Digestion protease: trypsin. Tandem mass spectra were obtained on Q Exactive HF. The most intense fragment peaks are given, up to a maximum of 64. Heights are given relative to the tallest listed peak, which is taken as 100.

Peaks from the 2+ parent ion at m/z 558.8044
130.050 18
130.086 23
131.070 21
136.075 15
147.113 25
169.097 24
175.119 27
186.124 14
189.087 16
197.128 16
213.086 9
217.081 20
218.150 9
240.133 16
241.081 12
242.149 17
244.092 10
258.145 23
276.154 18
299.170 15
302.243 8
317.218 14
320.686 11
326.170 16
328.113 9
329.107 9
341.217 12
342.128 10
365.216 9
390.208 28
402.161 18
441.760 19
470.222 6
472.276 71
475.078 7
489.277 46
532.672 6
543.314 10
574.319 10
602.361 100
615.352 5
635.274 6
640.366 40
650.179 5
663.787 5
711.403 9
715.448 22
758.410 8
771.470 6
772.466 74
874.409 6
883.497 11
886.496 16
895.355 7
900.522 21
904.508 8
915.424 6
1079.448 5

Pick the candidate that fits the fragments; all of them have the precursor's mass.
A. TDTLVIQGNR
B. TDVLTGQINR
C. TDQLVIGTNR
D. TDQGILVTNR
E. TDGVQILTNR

The answer is D. Count the b and y ions that match: 3 for A, 3 for B, 5 for C, 9 for D and 4 for E.

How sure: 0.99
Peak identities: 175.119 is y(1) | 189.087 is a(2) | 217.081 is b(2) | 299.170 is internal-QGI | 328.113 is b(3)-NH3 | 390.208 is y(3) | 402.161 is b(4) | 441.760 is y(8)-H2O++ | 489.277 is y(4) | 602.361 is y(5) | 715.448 is y(6) | 772.466 is y(7) | 883.497 is y(8)-NH3 | 900.522 is y(8)